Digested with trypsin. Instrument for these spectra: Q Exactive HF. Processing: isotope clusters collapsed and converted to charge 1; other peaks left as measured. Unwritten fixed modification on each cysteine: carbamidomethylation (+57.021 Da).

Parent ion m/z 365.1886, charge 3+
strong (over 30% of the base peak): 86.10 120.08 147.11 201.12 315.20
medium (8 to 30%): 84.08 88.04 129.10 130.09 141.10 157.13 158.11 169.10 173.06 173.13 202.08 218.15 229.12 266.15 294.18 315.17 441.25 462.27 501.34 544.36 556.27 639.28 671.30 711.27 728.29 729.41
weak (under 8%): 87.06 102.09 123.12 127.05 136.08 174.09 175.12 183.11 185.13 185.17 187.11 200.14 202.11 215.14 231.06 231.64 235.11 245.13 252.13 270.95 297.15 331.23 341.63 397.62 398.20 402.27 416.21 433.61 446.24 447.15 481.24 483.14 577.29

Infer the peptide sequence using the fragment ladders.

The precursor has m/z 365.1886 and charge 3+, which gives a neutral mass of 1092.544 Da.

y ions: C-terminus first, starting mass water plus a proton (19.018):
y1 147.11: +128.09 = K
y2 218.15: +71.04 = A
y3 315.20: +97.05 = P
y4 462.27: +147.07 = F
y5 577.29: +115.02 = D
Between the last y ion and the whole peptide (MH+): 516.26 = a stretch that the mass alone does not identify

b series, read from the N-terminus, starting from a proton (1.007):
b2 202.08: +201.07 = a mass that would fit N + S
b3 315.17: +113.09 = L/I
b4 416.21: +101.04 = T

Across the two ladders, b 416.21 to the complement of y 577.29: 101.06 = T

Partial sequence: <gap 201.07>LTTDFPAK. Read L as L or I.

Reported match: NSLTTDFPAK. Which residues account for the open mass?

NS accounts for the 201.07 gap (calc. 201.075).
Its calculated mass is 1092.545 Da, and the precursor gives 1092.544.

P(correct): 0.99
Peaks accounted for: imm. K-NH3 (84.08), imm. L/I (86.10), a1 (87.06), imm. D (88.04), imm. F (120.08), y1-H2O (129.10), y1-NH3 (130.09), internal PA-CO (141.10), y1 (147.11), y3++ (158.11), internal PA (169.10), a2 (174.09), y2-H2O (200.14), y2-NH3 (201.12), b2 (202.08), internal LT (215.14), y2 (218.15), y4++ (231.64), internal FP (245.13), b3-H2O (297.15), b3 (315.17), y3 (315.20), b4-H2O (398.20), b4 (416.21), y4 (462.27), y5 (577.29)